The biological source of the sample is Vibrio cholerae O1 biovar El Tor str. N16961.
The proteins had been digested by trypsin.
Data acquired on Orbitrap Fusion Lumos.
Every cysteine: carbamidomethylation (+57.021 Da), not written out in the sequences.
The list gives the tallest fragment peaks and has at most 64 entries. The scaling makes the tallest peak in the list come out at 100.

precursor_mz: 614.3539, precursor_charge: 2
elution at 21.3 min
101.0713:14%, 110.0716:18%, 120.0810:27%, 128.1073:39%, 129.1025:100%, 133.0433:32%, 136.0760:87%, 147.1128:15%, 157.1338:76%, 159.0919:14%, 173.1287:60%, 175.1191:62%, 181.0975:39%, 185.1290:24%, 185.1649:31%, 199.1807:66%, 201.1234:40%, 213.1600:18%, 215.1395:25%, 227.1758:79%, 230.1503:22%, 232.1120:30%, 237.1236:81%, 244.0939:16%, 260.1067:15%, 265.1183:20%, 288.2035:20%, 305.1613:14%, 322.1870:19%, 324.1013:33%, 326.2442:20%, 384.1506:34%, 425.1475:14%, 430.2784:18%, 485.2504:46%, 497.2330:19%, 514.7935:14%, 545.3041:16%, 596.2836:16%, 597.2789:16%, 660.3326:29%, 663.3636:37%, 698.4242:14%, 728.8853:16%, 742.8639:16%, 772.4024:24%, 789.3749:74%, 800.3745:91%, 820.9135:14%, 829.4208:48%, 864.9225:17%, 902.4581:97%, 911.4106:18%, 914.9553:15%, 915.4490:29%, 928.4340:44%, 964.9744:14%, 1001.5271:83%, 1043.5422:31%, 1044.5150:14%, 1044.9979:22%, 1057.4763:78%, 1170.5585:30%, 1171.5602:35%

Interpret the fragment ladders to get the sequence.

The precursor ion at m/z 614.3539 carries charge 2+, so its neutral mass is 1226.693 Da.

Series: y; read from: C-terminus; start: water plus a proton (19.018):
y1 175.1191: +156.1013 = R
y2 288.2035: +113.0844 = L/I
y4 430.2784: +142.0749 = tentatively A + A
y5 545.3041: +115.0257 = D
y6 660.3326: +115.0285 = D
y7 789.3749: +129.0423 = E
y8 902.4581: +113.0832 = L/I
y9 1001.5271: +99.0690 = V
The gap from the last y ion to the whole peptide (MH+) is 226.17, which corresponds to tentatively L/I + L/I

For the b series, read from the N-terminus and start from a proton (1.007):
b2 227.1758: +226.1685 = tentatively L/I + L/I
b3 326.2442: +99.0684 = V

The steps fix <gap 226.1685>VLEDD<gap 142.0749>LR, where a mass stands for residues that they leave open. Mass does not tell L from I, so L stands for either.

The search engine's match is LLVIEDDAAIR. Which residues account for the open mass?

The gap of 226.1685 is LL, calculated 226.168.
The gap of 142.0749 is AA, calculated 142.074.
Whole peptide: calculated 1226.687 Da, measured 1226.693.

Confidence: 0.99
What each peak is:
ion	m/z
y1+	175.1191
a2+	199.1807
b2+	227.1758
y2+	288.2035
b3+	326.2442
y4+	430.2784
y5+	545.3041
y6+	660.3326
y7+	789.3749
y8+	902.4581
y9+	1001.5271
Another precursor seems to contribute: VTYCVTKDGEKIEQWEYFR (4+), giving b2+ 201.1234, y2+ 322.1870, y3+ 485.2504, y5+ 800.3745, y6+ 928.4340, y7+ 1057.4763, y8+ 1170.5585